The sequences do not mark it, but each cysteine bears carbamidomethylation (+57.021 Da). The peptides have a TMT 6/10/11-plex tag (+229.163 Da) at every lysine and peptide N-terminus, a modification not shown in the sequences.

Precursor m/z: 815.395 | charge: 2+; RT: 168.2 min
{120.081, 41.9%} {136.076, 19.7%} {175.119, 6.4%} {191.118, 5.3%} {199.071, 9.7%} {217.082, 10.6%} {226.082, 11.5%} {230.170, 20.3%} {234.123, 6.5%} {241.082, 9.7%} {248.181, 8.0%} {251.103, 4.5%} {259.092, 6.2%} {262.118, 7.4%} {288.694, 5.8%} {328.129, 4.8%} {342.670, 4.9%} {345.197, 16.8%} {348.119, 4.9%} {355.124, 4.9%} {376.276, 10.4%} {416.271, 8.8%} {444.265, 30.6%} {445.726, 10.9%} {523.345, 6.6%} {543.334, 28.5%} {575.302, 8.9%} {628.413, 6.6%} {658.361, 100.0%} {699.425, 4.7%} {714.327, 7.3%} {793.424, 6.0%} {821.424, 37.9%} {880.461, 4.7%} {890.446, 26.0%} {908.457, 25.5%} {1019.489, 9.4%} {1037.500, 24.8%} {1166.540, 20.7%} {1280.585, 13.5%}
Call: DVVDYSEENFAI 99%
Modified residues: only the fixed ones | Elemental formula: C70[13C]4H109N14[15N]O26 | Intensity explained: 81% | Source protein: V-type proton ATPase subunit B, brain isoform (ATP6V1B2, P21281) | Protein's organism: Homo sapiens | Observed mass: 1628.775 Da | Peptide ends: one end was not made by the enzyme
What each peak is: [(120.081, "Imm-F"), (136.076, "Imm-Y"), (199.071, "internal SE-18"), (217.082, "internal SE"), (230.170, "tag ion"), (234.123, "internal NF-28"), (241.082, "internal EE-18"), (251.103, "internal YS"), (259.092, "internal EE"), (262.118, "internal NF"), (345.197, "b1"), (416.271, "a2"), (444.265, "b2"), (543.334, "b3"), (658.361, "b4"), (793.424, "a5"), (821.424, "b5"), (880.461, "a6"), (890.446, "b6-18"), (908.457, "b6"), (1019.489, "b7-18"), (1037.500, "b7"), (1166.540, "b8"), (1280.585, "b9")]

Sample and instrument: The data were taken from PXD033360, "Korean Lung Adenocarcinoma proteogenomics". Species sampled: Homo sapiens. Sample details: material: lung tissue; clinical group: never-smoker lung adenocarcinoma without EGFR or ALK alteration; extract: tryptic peptides, high-pH reversed-phase fraction, global proteome; fraction: 6. The digest was prepared with trypsin. The peptide ions were fragmented by HCD; the mass spectrometer was Q Exactive.